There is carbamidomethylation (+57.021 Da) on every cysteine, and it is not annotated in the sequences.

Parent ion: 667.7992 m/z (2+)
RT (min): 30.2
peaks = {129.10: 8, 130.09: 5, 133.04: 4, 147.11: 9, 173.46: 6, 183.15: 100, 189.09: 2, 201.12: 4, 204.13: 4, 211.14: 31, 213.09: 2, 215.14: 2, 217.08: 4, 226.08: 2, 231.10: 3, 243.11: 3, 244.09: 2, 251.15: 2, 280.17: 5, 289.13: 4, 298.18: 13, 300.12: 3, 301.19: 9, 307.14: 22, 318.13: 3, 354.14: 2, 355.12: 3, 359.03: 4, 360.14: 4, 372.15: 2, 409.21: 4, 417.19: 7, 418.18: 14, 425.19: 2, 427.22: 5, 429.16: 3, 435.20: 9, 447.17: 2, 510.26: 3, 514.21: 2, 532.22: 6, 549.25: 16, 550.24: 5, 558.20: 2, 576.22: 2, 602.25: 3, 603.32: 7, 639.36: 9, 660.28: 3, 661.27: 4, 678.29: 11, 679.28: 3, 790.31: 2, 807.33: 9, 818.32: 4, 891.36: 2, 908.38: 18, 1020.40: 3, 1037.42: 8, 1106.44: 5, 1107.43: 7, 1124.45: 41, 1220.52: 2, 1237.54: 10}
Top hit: PLSETEENQCK - 99%
Mods: only the fixed ones
Mass error: +1.4 ppm
Share of listed intensity explained: 86%
Protein: Uncharacterized protein (HMPREF0397_1984, D5RFJ9)
Protein positions: 14-24
Taxon: Fusobacterium nucleatum
Peak labels:
* 147.11 = y1
* 307.14 = y2
* 435.20 = y3
* 549.25 = y4
* 678.29 = y5
* 807.33 = y6
* 908.38 = y7
* 1037.42 = y8
* 1124.45 = y9
* 1237.54 = y10
* 211.14 = b2
* 298.18 = b3
* 427.22 = b4
* 129.10 = y1-H2O
* 130.09 = y1-NH3
* 289.13 = y2-H2O
* 417.19 = y3-H2O
* 418.18 = y3-NH3
* 532.22 = y4-NH3
* 660.28 = y5-H2O
* 661.27 = y5-NH3
* 790.31 = y6-NH3
* 891.36 = y7-NH3
* 1020.40 = y8-NH3
* 1106.44 = y9-H2O
* 1107.43 = y9-NH3
* 1220.52 = y10-NH3
* 280.17 = b3-H2O
* 409.21 = b4-H2O
* 510.26 = b5-H2O
* 183.15 = a2
* 189.09 = internal-SE-CO
* 201.12 = internal-LS
* 213.09 = internal-ET-H2O
* 217.08 = internal-SE
* 226.08 = internal-EN-H2O
* 231.10 = internal-ET
* 243.11 = internal-NQ
* 244.09 = internal-EN
* 300.12 = internal-SET-H2O
* 318.13 = internal-SET
* 354.14 = internal-ENQ-H2O
* 360.14 = internal-ETE
* 372.15 = internal-ENQ
* 447.17 = internal-SETE
* 133.04 = imm(C(cam))

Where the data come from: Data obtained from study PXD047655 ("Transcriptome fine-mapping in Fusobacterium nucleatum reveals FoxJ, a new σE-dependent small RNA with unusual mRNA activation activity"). Derived from Fusobacterium nucleatum subsp. nucleatum ATCC 23726. Recorded for this sample: strain: ATCC 23726; material: cells; genome: NZ_CP028109.1. Proteolysis was carried out with trypsin. These are HCD spectra acquired on Orbitrap Fusion.